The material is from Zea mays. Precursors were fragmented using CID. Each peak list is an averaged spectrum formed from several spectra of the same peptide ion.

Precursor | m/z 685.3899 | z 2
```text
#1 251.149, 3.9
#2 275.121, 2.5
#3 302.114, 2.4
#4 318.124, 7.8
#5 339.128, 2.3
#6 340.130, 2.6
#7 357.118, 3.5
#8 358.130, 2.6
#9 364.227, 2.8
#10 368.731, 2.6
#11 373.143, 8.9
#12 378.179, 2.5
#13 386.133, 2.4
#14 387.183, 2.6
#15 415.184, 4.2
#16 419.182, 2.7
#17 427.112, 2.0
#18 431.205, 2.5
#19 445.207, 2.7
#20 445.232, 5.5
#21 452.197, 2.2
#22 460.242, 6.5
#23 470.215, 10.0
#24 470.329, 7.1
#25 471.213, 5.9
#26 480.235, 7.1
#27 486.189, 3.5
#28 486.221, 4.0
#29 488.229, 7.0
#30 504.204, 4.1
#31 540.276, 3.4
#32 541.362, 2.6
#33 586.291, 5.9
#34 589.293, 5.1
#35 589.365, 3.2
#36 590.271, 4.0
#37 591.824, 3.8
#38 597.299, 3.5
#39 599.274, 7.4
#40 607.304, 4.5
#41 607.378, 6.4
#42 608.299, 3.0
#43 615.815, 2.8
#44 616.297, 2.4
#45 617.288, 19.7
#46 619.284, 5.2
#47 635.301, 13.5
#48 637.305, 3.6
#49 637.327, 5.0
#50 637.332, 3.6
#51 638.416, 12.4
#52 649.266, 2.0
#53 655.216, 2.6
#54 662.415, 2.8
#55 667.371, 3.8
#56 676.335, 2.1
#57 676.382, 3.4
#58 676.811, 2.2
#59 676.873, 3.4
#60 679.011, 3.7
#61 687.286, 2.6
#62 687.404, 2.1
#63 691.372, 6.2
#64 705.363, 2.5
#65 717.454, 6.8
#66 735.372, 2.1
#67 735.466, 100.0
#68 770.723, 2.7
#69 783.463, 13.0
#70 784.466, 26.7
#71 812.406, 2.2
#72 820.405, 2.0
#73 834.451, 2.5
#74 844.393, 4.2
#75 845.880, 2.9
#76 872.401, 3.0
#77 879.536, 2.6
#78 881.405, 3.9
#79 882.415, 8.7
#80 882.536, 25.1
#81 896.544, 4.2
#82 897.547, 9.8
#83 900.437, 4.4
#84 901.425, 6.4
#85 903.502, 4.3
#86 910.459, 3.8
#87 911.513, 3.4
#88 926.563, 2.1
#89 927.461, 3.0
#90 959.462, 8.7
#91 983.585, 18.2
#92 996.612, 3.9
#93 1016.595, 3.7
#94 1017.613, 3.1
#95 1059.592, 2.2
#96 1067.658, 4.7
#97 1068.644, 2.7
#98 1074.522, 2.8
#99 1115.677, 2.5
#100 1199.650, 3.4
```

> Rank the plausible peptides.
GLSETFPPAPLLK, probability 0.99

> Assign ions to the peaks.
- 318.12: internal SET
- 387.18: b(4)
- 431.21: internal LSET
- 460.24: a(5)
- 470.22: b(5)-H2O
- 470.33: y(4)
- 471.21: b(5)-H2O M+1
- 488.23: b(5)
- 541.36: y(5)
- 589.37: internal PPAPLL
- 607.30: a(6)
- 608.30: a(6) M+1
- 617.29: b(6)-H2O
- 635.30: b(6)
- 638.42: y(6)
- 676.38: prec-H2O^2+
- 676.87: prec-NH3^2+
- 735.47: y(7)
- 882.54: y(8)
- 900.44: b(9)
- 983.59: y(9)
- 1199.65: y(11)

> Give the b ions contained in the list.
b4, b5, b6 and b9.

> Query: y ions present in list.
y4, y5, y6, y7, y8, y9 and y11.